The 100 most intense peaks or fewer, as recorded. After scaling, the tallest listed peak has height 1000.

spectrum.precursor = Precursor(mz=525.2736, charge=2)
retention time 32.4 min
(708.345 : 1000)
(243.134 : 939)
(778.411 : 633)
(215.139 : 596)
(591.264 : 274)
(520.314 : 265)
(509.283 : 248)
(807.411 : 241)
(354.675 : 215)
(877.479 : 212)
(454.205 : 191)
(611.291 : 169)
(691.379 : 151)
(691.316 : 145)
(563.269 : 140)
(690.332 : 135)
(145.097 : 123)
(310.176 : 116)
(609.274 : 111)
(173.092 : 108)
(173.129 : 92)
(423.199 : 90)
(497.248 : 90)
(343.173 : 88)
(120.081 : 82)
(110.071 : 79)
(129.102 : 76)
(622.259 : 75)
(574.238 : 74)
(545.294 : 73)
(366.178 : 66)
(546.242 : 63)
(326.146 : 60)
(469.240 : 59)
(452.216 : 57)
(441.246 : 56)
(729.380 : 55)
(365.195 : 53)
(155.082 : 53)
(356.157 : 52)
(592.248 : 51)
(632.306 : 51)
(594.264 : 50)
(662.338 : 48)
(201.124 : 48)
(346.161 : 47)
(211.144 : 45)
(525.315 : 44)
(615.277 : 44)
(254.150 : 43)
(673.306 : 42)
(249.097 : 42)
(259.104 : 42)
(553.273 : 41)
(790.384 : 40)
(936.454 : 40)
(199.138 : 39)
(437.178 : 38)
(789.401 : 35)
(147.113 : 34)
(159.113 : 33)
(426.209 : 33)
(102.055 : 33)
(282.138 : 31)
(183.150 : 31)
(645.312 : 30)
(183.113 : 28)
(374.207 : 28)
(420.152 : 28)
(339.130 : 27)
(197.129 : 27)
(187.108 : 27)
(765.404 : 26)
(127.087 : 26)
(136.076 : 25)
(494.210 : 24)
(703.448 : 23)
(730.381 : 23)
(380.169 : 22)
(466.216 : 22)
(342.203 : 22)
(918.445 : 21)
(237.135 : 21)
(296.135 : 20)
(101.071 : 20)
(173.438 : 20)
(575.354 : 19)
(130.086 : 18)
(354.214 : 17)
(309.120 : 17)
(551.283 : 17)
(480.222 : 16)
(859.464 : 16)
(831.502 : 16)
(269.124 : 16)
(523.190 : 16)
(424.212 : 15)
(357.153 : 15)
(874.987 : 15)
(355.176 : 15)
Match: IEVPNNQHV
Confidence: 99%
Other possibilities: none found
Mods: none | Calculated monoisotopic mass: 1048.5302 Da | Error: +2.4 ppm | Matched intensity: 49% | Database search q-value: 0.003 | Protein's organism: Homo sapiens | Observed mass: 1048.533 Da | Residues whose order the peaks leave open: N6-V9
Ions assigned: 101.071 [immonium Q], 102.055 [immonium E], 110.071 [immonium H], 197.129 [int. VP], 215.139 [a2], 237.135 [y2-H2O], 243.134 [b2], 326.146 [int. PNN], 342.203 [b3], 346.161 [y6-NH3++], 354.675 [y6++], 355.176 [y6++ isotope], 357.153 [int. NNQ], 365.195 [y3-H2O], 366.178 [y3-NH3], 380.169 [int. NQH], 454.205 [int. PNNQ], 480.222 [y4-NH3], 494.210 [int. NNQH], 497.248 [y4], 591.264 [int. PNNQH], 594.264 [y5-NH3], 611.291 [y5], 691.316 [y6-NH3], 708.345 [y6], 790.384 [y7-NH3], 807.411 [y7], 918.445 [y8-H2O], 936.454 [y8]

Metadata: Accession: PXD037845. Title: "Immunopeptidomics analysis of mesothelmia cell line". The analysed material came from Homo sapiens. Undigested sample; no protease applied. Analysis was carried out on Orbitrap Fusion.